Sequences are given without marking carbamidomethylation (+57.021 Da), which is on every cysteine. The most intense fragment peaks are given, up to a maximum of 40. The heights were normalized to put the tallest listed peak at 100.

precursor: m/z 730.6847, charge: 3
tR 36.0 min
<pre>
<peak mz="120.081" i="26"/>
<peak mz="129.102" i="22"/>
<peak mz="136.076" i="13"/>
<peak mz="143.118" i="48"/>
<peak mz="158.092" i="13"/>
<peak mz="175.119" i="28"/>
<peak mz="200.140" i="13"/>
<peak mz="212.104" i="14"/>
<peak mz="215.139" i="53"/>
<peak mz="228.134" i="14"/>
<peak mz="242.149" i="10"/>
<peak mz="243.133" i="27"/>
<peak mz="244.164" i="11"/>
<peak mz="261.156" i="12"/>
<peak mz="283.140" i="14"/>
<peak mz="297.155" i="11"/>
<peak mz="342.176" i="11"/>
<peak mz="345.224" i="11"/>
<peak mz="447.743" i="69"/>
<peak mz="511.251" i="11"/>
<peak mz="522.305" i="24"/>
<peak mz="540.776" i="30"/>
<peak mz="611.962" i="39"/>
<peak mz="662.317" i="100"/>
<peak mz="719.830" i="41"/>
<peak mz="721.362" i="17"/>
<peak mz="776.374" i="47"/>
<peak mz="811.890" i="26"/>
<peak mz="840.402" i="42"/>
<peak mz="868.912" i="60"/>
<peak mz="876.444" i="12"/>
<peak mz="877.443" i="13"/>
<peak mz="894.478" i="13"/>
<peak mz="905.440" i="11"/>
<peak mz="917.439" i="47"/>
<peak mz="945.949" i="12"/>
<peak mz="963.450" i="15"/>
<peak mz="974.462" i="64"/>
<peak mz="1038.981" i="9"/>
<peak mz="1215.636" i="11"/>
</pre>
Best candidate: LEGGPGGALDGADADTRDLFSR, very strong, 99%
Protein: Estradiol 17-beta-dehydrogenase (HSD17B1, A0A5K1UDC8)
Protein positions: 197-218
Organism: Equus caballus
Interpreted peaks: y1 +R = 175.119, y4 +LFS = 522.305, y7 +TRD = 894.478, y7^2+ = 447.743, y9^2+ +AD = 540.776, y12^2+ +GAD = 662.317, y13^2+ +D = 719.830, y14^2+ +L = 776.374, y15^2+ +A = 811.890, y16^2+ +G = 840.402, y17^2+ +G = 868.912, y18^2+ +P = 917.439, y19^2+ +G = 945.949, y20^2+ +G = 974.462, y21^2+ +E = 1038.981, b2 +LE = 243.133, b6 = 511.251, y1-17 = 158.092, a2 = 215.139, int GGP = 212.104, int GAL = 242.149, int PGGA = 283.140, F immonium = 120.081

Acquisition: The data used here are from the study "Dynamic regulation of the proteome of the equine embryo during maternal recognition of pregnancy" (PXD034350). This one is from Equus caballus. Sample details: material: embryo (conceptus). The protein sample was treated with trypsin for digestion. Data were collected with HCD fragmentation on Q Exactive HF.